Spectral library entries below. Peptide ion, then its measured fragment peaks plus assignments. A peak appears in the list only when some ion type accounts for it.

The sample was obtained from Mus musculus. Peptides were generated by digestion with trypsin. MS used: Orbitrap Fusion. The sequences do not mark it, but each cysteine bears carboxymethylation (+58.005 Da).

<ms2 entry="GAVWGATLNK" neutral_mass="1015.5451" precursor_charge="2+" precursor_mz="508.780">
<mz>101.071 129.067 129.103 130.087 147.114 159.093 212.104 228.136 230.114 261.158 374.243 386.707 414.215 475.293 603.353 772.413 789.437</mz>
<intensity>20 13 67 18 35 46 11 26 9 23 14 36 10 13 100 10 78</intensity>
<ion>"a2" "b2" "y1-H2O" "y1-NH3" "y1" "immonium W" "int. GAT-H2O" "b3" "int. GAT" "y2" "y3" "y7-NH3++" "b4" "y4" "y6" "y7-NH3" "y7"</ion>
</ms2>
Confidence: 0.99

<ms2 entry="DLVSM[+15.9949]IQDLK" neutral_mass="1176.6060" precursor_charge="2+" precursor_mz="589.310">
<mz>129.103 130.087 147.114 187.109 201.125 229.120 235.075 242.189 260.198 328.186 357.178 375.227 425.722 503.290 616.372 699.409 763.409 786.444 850.442 949.511</mz>
<intensity>13 8 11 6 100 71 8 4 16 10 5 10 5 16 15 7 14 41 71 23</intensity>
<ion>"y1-H2O" "y1-NH3" "y1" "int. VS" "a2" "b2" "int. SM[+15.9949]" "y2-H2O" "y2" "b3" "int. IQD" "y3" "y7++" "y4" "y5" "y6-CH4SO" "y6" "y7-CH4SO" "y7" "y8"</ion>
</ms2>
Confidence: 0.99